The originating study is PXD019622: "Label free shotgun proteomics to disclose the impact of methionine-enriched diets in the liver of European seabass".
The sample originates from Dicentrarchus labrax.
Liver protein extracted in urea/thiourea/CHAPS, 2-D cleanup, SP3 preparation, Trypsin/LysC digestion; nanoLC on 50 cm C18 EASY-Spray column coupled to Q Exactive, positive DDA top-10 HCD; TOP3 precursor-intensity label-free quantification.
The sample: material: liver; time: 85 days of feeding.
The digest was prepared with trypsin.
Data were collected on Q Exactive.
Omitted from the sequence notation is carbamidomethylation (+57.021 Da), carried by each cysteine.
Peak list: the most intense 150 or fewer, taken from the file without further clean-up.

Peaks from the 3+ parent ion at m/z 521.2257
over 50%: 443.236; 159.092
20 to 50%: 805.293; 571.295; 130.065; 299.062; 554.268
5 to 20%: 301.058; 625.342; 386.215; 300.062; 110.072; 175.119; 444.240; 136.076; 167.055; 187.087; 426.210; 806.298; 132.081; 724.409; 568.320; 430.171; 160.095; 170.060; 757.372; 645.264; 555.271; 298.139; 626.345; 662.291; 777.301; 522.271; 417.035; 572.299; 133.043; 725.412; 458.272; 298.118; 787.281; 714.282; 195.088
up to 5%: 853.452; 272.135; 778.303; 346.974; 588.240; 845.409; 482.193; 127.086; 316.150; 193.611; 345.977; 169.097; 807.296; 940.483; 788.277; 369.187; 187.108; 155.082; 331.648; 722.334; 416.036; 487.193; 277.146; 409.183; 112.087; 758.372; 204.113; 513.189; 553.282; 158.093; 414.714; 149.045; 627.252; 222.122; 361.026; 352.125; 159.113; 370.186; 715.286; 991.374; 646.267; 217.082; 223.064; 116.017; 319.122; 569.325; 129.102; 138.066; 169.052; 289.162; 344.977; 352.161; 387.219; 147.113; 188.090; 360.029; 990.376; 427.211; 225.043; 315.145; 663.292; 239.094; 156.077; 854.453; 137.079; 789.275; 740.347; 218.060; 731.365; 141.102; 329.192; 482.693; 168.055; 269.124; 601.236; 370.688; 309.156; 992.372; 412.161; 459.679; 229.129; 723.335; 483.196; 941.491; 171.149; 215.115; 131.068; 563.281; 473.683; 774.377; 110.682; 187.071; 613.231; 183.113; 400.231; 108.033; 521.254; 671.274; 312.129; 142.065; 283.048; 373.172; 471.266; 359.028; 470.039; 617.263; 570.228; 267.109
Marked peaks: 175.119 y1+ +R, 289.162 y2+ +N, 386.215 y3+ +P, 193.611 y3++, 443.236 y4+ +G, 222.122 y4++, 571.295 y5+ +Q, 757.372 y6+ +W, 430.171 b3+ +YEH, 487.193 b4+ +G, 588.240 b5+ +T, 645.264 b6+ +G, 805.293 b7+ +C, 991.374 b8+ +W, 158.093 y1-NH3+, 272.135 y2-NH3+, 369.187 y3-NH3+, 426.210 y4-NH3+, 554.268 y5-NH3+, 740.347 y6-NH3+, 412.161 b3-H2O+, 570.228 b5-H2O+, 627.252 b6-H2O+, 787.281 b7-H2O+, 777.301 a7+, 127.086 int. GP-CO, 155.082 int. GP, 195.088 int. HG, 218.060 int. GC, 267.109 int. EH, 269.124 int. GPN, 315.145 int. WQ, 110.072 imm(H), 112.087 imm(R-NH3), 133.043 imm(C(cam)), 136.076 imm(Y), 159.092 imm(W), 137.079 imm(Y) isotope, 160.095 imm(W) isotope, 387.219 y3+ isotope, 427.211 y4-NH3+ isotope, 444.240 y4+ isotope, 555.271 y5-NH3+ isotope, 572.299 y5+ isotope, 646.267 b6+ isotope, 758.372 y6+ isotope, 778.303 a7+ isotope, 788.277 b7-H2O+ isotope, 789.275 b7-H2O+ 2nd isotope, 806.298 b7+ isotope, 807.296 b7+ 2nd isotope, 992.372 b8+ isotope
Possible peptides:
#1 YEHGTGCWQGPNR | 99%
Modified residues: only the fixed ones
Elemental formula: C66H92N22O21S
Matched intensity: 56%
Bonds covered: 10 of 12
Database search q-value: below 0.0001
From protein: Glucosidase 2 subunit beta (prkcsh, A0A8P4GI38)
Organism: Dicentrarchus labrax
Observed mass: 1560.655 Da
Residues the ladder does not order: Y1-H3